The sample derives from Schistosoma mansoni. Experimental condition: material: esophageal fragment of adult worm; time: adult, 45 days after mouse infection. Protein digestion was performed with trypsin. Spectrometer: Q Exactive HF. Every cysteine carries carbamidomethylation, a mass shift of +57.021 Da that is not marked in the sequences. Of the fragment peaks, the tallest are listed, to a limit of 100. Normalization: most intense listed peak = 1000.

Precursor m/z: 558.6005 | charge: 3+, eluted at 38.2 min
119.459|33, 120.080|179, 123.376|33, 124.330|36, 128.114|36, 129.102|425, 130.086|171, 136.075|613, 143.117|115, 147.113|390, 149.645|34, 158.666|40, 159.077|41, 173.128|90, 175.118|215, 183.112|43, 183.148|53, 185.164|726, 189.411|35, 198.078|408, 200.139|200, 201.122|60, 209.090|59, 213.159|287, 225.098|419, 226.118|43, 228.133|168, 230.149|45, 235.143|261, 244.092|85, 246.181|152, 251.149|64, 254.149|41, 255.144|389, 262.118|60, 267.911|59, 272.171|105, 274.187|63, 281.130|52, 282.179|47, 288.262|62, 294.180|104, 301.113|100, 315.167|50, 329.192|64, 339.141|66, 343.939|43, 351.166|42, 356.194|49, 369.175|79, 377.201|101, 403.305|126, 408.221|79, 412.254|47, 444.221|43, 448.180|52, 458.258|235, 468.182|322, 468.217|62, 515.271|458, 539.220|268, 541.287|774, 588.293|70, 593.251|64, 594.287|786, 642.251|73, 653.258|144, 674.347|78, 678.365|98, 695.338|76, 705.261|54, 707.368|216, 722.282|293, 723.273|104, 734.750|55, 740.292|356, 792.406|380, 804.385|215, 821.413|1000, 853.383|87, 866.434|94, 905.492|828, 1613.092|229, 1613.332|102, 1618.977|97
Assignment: SHNEANSINLGENFK
Confidence in the match: 99%
Close rivals: n/a
Modified residues: none
Elemental formula: C70H108N22O26
Calculated mass: 1672.7805 Da
Explained intensity: 39%
Bonds covered: 12 of 14
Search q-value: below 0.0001
Identified fragments: 120.080 imm(F); 129.102 y1-H2O; 130.086 y1-NH3; 147.113 y1; 225.098 b2; 294.180 y2; 301.113 internal-GEN; 315.167 internal-NSI; 339.141 b3; 408.221 y3; 448.180 internal-GENF; 468.182 b4; 539.220 b5; 594.287 y5; 653.258 b6; 707.368 y6; 722.282 b7-H2O; 723.273 b7-NH3; 740.292 b7; 804.385 y7-NH3; 821.413 y7; 853.383 b8
Probably co-isolated: VIINSTLTEK [z=2] - 213.159 b2; 377.201 y3; 678.365 y6; 792.406 y7; 905.492 y8